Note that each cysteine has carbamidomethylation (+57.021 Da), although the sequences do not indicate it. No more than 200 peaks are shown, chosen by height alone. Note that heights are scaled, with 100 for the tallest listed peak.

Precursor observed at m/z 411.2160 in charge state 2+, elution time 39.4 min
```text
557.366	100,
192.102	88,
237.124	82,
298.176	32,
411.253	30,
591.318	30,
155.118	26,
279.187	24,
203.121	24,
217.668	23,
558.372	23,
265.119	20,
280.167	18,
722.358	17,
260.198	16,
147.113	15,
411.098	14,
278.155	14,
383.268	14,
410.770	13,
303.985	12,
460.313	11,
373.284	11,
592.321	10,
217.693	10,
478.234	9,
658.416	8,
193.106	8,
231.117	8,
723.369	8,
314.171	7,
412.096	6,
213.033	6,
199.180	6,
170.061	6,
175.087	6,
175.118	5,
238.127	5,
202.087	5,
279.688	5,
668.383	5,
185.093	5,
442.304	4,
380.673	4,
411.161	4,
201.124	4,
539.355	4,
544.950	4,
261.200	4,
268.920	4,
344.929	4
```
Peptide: VMLAEMK
Reliability: high, 99%
Lower-ranked matches: nothing close
Mods: none
Calculated mass: 820.4187 Da
Matched intensity: 15%
Observed mass: 820.417 Da
Identified fragments:
mz,ion
147.113,y(1)
203.121,a(2)
231.117,b(2)
278.155,y(2)
478.234,y(4)
591.318,y(5)
592.321,y(5) 13C
722.358,y(6)
Likely interfering peptide: YTPSLIK [z=2] - y(2) 260.198, b(2) 265.119, y(3) 373.284, y(4) 460.313, y(5) 557.366, y(6) 658.416

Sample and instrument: Sample from Danio rerio. The sample: material: photoreceptor outer segments (retina); genotype: bbs1 knockout; time: adult, 5 months; extract: sucrose gradient enriched outer segments. The proteins underwent trypsin digestion. Spectra were acquired by HCD fragmentation; the instrument was Q Exactive HF.